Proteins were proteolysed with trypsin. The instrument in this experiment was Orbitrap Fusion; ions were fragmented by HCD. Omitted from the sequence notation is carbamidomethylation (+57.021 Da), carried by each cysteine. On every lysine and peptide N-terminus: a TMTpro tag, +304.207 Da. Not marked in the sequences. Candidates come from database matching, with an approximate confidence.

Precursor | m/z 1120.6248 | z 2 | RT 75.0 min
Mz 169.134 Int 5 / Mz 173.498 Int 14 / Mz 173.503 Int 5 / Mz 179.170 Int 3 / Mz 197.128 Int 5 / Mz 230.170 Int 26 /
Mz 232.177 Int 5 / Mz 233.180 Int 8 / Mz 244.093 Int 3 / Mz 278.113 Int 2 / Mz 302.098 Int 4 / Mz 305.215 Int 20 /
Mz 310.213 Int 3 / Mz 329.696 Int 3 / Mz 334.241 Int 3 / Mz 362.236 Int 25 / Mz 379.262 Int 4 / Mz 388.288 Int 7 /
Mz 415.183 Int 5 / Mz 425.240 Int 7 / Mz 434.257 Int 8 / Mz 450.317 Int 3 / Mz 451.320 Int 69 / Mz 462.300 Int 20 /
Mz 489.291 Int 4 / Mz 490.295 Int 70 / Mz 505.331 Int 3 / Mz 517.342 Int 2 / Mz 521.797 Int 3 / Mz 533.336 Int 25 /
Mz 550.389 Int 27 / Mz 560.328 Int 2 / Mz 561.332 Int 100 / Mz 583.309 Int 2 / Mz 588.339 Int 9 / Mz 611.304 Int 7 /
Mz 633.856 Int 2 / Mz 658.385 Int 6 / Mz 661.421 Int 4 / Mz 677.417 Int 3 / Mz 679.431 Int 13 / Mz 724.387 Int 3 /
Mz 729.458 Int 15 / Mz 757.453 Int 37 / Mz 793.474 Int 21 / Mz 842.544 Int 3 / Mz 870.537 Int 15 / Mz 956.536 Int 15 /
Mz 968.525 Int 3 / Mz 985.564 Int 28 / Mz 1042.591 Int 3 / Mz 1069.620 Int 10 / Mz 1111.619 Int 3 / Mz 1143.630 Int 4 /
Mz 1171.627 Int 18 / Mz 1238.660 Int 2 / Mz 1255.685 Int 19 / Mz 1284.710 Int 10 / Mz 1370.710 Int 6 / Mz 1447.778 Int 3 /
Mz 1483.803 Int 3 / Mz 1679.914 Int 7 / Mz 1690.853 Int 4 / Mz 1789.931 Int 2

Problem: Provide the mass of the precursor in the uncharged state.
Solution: 2239.235 Da; that is (m/z − 1.00728) times 2.

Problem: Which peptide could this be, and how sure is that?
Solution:
  GQAPVIDGELYNEVK - 99%

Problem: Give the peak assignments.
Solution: {"b(3)+": 561.332, "b(2)+": 490.295, "y(1)+": 451.320, "b(5)+": 757.453, "b(7)+": 985.564, "y(2)+": 550.389, "a(3)+": 533.336, "b(1)+": 362.236, "y(4)+": 793.474, "a(2)+": 462.300, "cleaved tag": 305.215, "y(8)+": 1255.685, "b(9)+": 1171.627, "a(5)+": 729.458, "b(6)+": 870.537, "y(5)+": 956.536, "y(3)+": 679.431, "y(6)+": 1069.620, "b(10)+": 1284.710, "y(12)+": 1679.914, "internal PVID": 425.240, "internal PVIDGE": 611.304, "b(4)+": 658.385, "y(9)+": 1370.710, "internal IDGE": 415.183, "internal PV-CO": 169.134, "internal PV": 197.128, "b(13)+": 1690.853, "y(3)-H2O+": 661.421, "a(9)+": 1143.630, "internal DGE": 302.098, "y(10)+": 1483.803, "b(11)+": 1447.778, "a(6)+": 842.544, "a(1)+": 334.241, "internal PVI": 310.213, "b(8)+": 1042.591, "prec-H2O++": 1111.619, "internal NE": 244.093, "y(8)-NH3+": 1238.660, "b(14)+": 1789.931, "internal YN": 278.113}

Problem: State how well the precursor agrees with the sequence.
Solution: The expected m/z is 1120.6245, making the error +0.2 ppm.

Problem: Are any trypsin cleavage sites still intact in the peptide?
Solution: None.